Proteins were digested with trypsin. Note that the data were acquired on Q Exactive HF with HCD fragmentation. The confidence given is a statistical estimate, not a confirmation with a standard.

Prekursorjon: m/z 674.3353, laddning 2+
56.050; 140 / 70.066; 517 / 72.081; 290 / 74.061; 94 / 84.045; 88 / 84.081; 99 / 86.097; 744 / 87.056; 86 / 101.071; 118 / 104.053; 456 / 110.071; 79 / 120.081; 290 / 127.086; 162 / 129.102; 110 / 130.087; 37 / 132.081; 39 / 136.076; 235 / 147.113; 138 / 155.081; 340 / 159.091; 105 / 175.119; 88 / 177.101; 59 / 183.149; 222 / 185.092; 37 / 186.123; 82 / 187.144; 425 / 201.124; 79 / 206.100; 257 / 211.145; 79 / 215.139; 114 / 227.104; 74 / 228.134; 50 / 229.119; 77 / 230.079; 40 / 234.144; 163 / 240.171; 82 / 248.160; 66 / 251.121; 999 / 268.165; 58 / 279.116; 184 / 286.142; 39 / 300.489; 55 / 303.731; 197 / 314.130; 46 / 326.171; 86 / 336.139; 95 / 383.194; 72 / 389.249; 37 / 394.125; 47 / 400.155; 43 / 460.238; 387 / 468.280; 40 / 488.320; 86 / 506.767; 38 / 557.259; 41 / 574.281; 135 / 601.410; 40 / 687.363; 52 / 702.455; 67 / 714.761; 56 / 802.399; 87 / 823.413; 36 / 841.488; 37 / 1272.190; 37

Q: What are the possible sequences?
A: MFGPIDINPESK
Conf.: secure

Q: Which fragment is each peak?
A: 147.11 y1 +K, 234.14 y2 +S, 460.24 y4 +PE, 574.28 y5 +N, 687.36 y6 +I, 802.40 y7 +D, 506.77 y9++ +PI, 279.12 b2 +MF, 336.14 b3 +G, 129.10 y1-H2O, 130.09 y1-NH3, 557.26 y5-NH3, 251.12 a2, 127.09 internal GP-CO, 155.08 internal GP, 183.15 internal PI-CO, 201.12 internal ID-CO, 211.15 internal PI, 227.10 internal PE, 228.13 internal IN, 229.12 internal ID, 268.17 internal GPI, 326.17 internal PID, 383.19 internal GPID, 70.07 P immonium, 84.05 E-H2O immonium, 84.08 K-NH3 immonium, 86.10 L/I immonium, 87.06 N immonium, 104.05 M immonium, 120.08 F immonium

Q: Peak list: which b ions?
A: b2 and b3.

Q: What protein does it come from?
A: Fructokinase (FTRO_0070900, A0A3F3H2T3), residues 60 to 71.